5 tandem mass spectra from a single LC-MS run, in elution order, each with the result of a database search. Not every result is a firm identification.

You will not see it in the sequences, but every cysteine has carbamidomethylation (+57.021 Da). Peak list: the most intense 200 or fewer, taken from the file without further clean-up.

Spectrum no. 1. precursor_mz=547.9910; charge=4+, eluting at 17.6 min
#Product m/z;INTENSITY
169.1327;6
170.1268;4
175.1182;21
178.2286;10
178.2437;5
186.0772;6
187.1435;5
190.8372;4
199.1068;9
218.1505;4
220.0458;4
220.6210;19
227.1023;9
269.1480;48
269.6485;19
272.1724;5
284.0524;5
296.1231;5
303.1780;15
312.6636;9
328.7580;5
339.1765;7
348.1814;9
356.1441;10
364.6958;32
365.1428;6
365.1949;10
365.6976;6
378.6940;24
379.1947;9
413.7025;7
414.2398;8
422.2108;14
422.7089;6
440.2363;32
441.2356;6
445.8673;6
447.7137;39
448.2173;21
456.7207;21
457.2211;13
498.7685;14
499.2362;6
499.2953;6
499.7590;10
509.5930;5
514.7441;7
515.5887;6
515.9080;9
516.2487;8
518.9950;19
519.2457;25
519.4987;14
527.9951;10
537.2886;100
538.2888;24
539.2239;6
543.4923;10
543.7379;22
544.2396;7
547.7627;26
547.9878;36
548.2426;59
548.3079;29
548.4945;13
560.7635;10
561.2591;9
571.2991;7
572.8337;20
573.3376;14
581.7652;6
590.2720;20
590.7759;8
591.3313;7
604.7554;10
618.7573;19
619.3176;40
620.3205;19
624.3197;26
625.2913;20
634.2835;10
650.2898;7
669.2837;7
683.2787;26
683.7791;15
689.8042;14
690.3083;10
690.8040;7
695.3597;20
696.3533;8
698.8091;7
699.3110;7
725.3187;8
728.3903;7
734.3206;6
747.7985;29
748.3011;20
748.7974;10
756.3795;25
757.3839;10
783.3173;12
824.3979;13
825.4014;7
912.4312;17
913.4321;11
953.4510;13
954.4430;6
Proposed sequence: FRVSEHSS(ph)PEEEASPHQR (confidence 95%)
Fragment ions: 175.12 y1 +R, 303.18 y2 +Q, 440.24 y3 +H, 220.62 y3^2+, 537.29 y4 +P, 269.15 y4^2+, 624.32 y5 +S, 312.66 y5^2+, 695.36 y6 +A, 348.18 y6^2+, 824.40 y7 +E, 953.45 y8 +E, 590.27 y10^2+ +PE, 619.32 b5, 756.38 b6 +H, 378.69 b6^2+, 422.21 b7^2+ +S, 618.76 b10^2+ +S(ph)PE, 683.28 b11^2+ +E, 747.80 b12^2+ +E, 783.32 b13^2+ +A, 339.18 y6-18^2+, 581.77 y10-17^2+, 413.70 b7-17^2+, 912.43 b8-98, 456.72 b8-98^2+, 634.28 b11-98^2+, 698.81 b12-98^2+, 734.32 b13-98^2+, 543.49 precursor-18^4+, 543.74 precursor-17^4+, 547.99 precursor^4+, 199.11 internal PE-28, 227.10 internal PE, 356.14 internal PEE, 269.65 y4^2+ iso1, 379.19 b6^2+ iso1, 422.71 b7^2+ iso1, 441.24 y3 iso1, 457.22 b8-98^2+ iso1, 538.29 y4 iso1, 548.24 precursor^4+ iso1, 548.49 precursor^4+ iso2, 590.78 y10^2+ iso1, 620.32 b5 iso1, 683.78 b11^2+ iso1, 699.31 b12-98^2+ iso1, 748.30 b12^2+ iso1, 748.80 b12^2+ iso2, 757.38 b6 iso1, 825.40 y7 iso1, 913.43 b8-98 iso1

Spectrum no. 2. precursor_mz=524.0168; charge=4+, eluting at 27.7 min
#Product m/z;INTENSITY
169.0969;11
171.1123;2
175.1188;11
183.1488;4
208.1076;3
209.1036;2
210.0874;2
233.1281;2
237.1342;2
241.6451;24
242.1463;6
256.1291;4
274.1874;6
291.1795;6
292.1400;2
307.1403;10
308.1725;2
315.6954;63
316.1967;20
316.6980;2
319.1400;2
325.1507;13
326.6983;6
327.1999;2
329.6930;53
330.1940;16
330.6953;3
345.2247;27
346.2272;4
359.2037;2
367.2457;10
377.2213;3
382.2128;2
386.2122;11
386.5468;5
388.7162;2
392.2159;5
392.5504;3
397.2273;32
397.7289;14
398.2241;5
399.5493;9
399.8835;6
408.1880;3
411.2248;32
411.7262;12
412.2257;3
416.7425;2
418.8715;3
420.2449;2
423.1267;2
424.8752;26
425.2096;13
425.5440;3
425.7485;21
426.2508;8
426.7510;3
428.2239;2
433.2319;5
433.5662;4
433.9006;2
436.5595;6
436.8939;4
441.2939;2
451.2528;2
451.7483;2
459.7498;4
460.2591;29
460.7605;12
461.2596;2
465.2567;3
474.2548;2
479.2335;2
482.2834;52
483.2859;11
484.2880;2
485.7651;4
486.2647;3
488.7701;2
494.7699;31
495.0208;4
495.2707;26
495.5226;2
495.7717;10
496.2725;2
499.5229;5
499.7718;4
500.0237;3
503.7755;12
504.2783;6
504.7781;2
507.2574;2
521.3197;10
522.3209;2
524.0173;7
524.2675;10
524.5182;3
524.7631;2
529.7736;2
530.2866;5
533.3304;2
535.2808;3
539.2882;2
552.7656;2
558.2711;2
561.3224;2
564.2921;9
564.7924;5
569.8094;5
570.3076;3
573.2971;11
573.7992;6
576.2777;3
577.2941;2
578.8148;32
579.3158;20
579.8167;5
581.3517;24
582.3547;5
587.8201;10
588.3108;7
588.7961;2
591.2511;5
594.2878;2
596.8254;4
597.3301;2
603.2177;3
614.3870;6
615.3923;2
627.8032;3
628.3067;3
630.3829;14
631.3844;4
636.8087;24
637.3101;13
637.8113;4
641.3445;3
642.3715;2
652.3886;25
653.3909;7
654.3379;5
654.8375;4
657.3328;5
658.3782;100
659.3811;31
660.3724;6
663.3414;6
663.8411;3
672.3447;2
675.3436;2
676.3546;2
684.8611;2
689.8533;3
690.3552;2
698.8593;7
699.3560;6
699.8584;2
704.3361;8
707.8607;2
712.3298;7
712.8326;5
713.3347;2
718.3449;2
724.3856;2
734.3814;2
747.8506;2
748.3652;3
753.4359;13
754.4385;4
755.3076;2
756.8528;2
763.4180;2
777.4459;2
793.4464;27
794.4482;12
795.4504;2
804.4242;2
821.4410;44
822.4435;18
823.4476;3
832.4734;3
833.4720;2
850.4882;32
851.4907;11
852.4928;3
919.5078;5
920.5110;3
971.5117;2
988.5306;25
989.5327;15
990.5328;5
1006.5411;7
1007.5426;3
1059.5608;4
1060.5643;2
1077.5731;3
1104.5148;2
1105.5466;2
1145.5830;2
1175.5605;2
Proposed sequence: PIRPGHYPASS(ph)PTAVHAVR (confidence 98%)
Fragment ions: 175.12 y1 +R, 274.19 y2 +V, 345.22 y3 +A, 482.28 y4 +H, 241.65 y4^2+, 581.35 y5 +V, 291.18 y5^2+, 652.39 y6 +A, 326.70 y6^2+, 753.44 y7 +T, 377.22 y7^2+, 850.49 y8 +P, 425.75 y8^2+, 1104.51 y10 +SS(ph), 552.77 y10^2+, 1175.56 y11 +A, 636.81 y12^2+ +P, 424.88 y12^3+, 718.34 y13^2+ +Y, 479.23 y13^3+, 576.28 y16^3+ +PGH, 628.31 y17^3+ +R, 367.25 b3 +PIR, 521.32 b5 +PG, 658.38 b6 +H, 329.69 b6^2+, 821.44 b7 +Y, 411.22 b7^2+, 459.75 b8^2+ +P, 756.85 b14^2+, 465.26 y4-17, 832.47 y8-18, 416.74 y8-18^2+, 919.51 y9-98, 460.26 y9-98^2+, 1006.54 y10-98, 503.78 y10-98^2+, 1077.57 y11-98, 539.29 y11-98^2+, 587.82 y12-98^2+, 627.80 y12-18^2+, 1145.58 b11-98, 573.30 b11-98^2+, 672.34 b13-98^2+, 712.33 b13-18^2+, 707.86 b14-98^2+, 747.85 b14-18^2+, 183.15 a2, 630.38 a6, 793.45 a7, 499.52 precursor-98^4+, 524.02 precursor^4+, 169.10 internal PA, 171.11 internal AV, 209.10 internal HA, 237.13 internal VH, 256.13 internal PAS, 292.14 internal PGH, 308.17 internal AVH, 423.13 internal PASS(ph), 242.15 y4^2+ iso1, 327.20 y6^2+ iso1, 330.19 b6^2+ iso1, 330.70 b6^2+ iso2, 346.23 y3 iso1, 411.73 b7^2+ iso1, 412.23 b7^2+ iso2, 425.21 y12^3+ iso1, 425.54 y12^3+ iso2, 426.25 y8^2+ iso1, 426.75 y8^2+ iso2, 460.76 y9-98^2+ iso1, 461.26 y9-98^2+ iso2, 483.29 y4 iso1, 484.29 y4 iso2, 499.77 precursor-98^4+ iso1, 500.02 precursor-98^4+ iso2, 504.28 y10-98^2+ iso1, 504.78 y10-98^2+ iso2, 522.32 b5 iso1, 524.27 precursor^4+ iso1, 524.52 precursor^4+ iso2, 573.80 b11-98^2+ iso1, 582.35 y5 iso1, 631.38 a6 iso1, 637.31 y12^2+ iso1, 637.81 y12^2+ iso2, 653.39 y6 iso1, 659.38 b6 iso1, 712.83 b13-18^2+ iso1, 713.33 b13-18^2+ iso2, 754.44 y7 iso1, 794.45 a7 iso1, 795.45 a7 iso2, 822.44 b7 iso1, 823.45 b7 iso2, 833.47 y8-18 iso1, 851.49 y8 iso1, 852.49 y8 iso2, 920.51 y9-98 iso1, 1007.54 y10-98 iso1

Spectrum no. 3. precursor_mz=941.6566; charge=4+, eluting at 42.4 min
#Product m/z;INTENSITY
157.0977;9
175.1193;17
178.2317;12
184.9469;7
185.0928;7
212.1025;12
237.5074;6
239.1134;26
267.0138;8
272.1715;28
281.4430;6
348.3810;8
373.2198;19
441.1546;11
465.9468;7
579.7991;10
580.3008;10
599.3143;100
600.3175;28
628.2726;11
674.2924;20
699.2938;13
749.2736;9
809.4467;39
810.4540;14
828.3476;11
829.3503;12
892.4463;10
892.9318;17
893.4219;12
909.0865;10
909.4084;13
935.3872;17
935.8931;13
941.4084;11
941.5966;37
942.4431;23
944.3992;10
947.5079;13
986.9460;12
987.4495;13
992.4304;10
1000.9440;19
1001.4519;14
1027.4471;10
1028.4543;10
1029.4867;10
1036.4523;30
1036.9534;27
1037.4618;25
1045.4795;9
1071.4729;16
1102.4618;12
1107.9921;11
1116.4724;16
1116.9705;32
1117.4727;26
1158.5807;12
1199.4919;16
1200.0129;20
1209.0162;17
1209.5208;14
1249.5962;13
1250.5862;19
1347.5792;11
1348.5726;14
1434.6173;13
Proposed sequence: HTSSSGAAEGASCSERPAGSLACPSPNCS(ph)PLPETPR with an M+1 precursor (confidence 90%)
Fragment ions: 175.12 y1 +R, 272.17 y2 +P, 373.22 y3 +T, 599.31 y5 +PE, 809.45 y7 +PL, 1347.58 y11, 674.29 y11^2+, 1434.62 y12 +S, 239.11 b2 +HT, 628.27 b7, 828.35 b9 +AE, 944.40 b20^2+, 1000.94 b21^2+ +L, 1036.45 b22^2+ +A, 1116.47 b23^2+ +C, 1249.60 y11-98, 935.39 b20-18^2+, 992.43 b21-17^2+, 1027.45 b22-18^2+, 1200.01 b25-17^2+, 941.41 precursor^4+, 157.10 internal PS-28, 185.09 internal PS, 212.10 internal PN, 749.27 internal PNCS(ph)PL, 600.32 y5 iso1, 810.45 y7 iso1, 829.35 b9 iso1, 935.89 b20-18^2+ iso1, 1001.45 b21^2+ iso1, 1036.95 b22^2+ iso1, 1037.46 b22^2+ iso2, 1116.97 b23^2+ iso1, 1117.47 b23^2+ iso2, 1348.57 y11 iso1

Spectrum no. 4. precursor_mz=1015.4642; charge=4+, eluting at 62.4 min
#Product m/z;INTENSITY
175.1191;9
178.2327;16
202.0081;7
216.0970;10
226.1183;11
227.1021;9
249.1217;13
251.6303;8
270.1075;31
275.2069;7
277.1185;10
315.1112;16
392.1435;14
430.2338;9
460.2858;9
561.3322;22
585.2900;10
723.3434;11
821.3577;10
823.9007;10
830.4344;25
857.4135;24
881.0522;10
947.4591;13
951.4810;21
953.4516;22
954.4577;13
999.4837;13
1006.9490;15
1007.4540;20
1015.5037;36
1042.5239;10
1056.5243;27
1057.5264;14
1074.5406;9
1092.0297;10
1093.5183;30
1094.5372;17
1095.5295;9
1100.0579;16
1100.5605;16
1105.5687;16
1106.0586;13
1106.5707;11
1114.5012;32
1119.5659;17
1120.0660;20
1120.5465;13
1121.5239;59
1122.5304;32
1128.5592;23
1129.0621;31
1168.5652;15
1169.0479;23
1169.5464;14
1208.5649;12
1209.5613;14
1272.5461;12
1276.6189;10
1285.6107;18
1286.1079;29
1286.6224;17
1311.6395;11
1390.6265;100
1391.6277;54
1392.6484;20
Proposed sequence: FEDYLREPAPGDPGCGPEELRPPS(ph)PASPEGPDTGQKK with an M+1 precursor (confidence 70%) / FEDYLREPAPGDPGCGPEELRPPSPAS(ph)PEGPDTGQKK with an M+1 precursor (confidence 20%)
Positional isomers that this scan does not fully resolve.
Fragment ions (best match): 275.21 y2 +KK, 460.29 y4 +GQ, 561.33 y5 +T, 830.43 y8 +GPD, 1056.52 y10 +PE, 1311.64 y13 +PAS, 277.12 b2 +FE, 392.14 b3 +D, 1121.52 b9, 1390.63 b12 +PGD, 1100.06 y21-98^2+, 1128.56 y22-98^2+, 1169.05 y22-17^2+, 1208.56 y23-98^2+, 1285.61 y25-98^2+, 249.12 a2, 226.12 internal APG, 227.10 internal EP, 270.11 internal PGD, 315.11 internal PGC, 1057.53 y10 iso1, 1100.56 y21-98^2+ iso1, 1122.53 b9 iso1, 1129.06 y22-98^2+ iso1, 1169.55 y22-17^2+ iso1, 1286.11 y25-98^2+ iso1, 1391.63 b12 iso1

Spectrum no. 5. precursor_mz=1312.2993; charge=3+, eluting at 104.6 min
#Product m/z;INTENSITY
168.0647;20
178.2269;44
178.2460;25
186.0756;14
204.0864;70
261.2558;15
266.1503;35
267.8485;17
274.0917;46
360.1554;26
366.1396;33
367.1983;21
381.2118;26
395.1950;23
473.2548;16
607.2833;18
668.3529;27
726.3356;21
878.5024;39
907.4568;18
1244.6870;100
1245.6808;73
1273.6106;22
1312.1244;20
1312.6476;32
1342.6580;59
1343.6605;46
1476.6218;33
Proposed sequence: EQPGNTVSSGQEDFPSVLFETAASLPSLS(ph)PLSTVSFK with an M+1 precursor (confidence 50%) / EQPGNTVSSGQEDFPSVLFETAASLPS(ph)LSPLSTVSFK with an M+1 precursor (confidence 5%)
Positional isomers that this scan does not fully resolve.
Fragment ions (best match): 381.21 y3 +SFK, 668.35 y6 +STV, 878.50 y8 +PL, 1342.66 y12, 726.34 b7, 1476.62 b14, 1244.69 y12-98, 360.16 internal DFP, 1245.68 y12-98 iso1, 1343.66 y12 iso1

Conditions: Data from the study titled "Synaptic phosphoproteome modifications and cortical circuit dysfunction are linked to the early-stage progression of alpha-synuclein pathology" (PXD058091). The sample is from Mus musculus. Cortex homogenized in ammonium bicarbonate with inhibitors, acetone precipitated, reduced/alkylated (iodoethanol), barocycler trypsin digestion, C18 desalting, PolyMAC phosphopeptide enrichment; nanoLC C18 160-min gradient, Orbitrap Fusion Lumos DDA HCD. Experimental condition: strain: C57; material: sensorimotor cortex homogenate; treatment: alpha-synuclein preformed fibrils; time: 3 months post-injection; extract: phosphopeptide enrichment (PolyMAC). The enzyme used for digestion was trypsin. MS instrument: Orbitrap Fusion Lumos | fragmentation: HCD.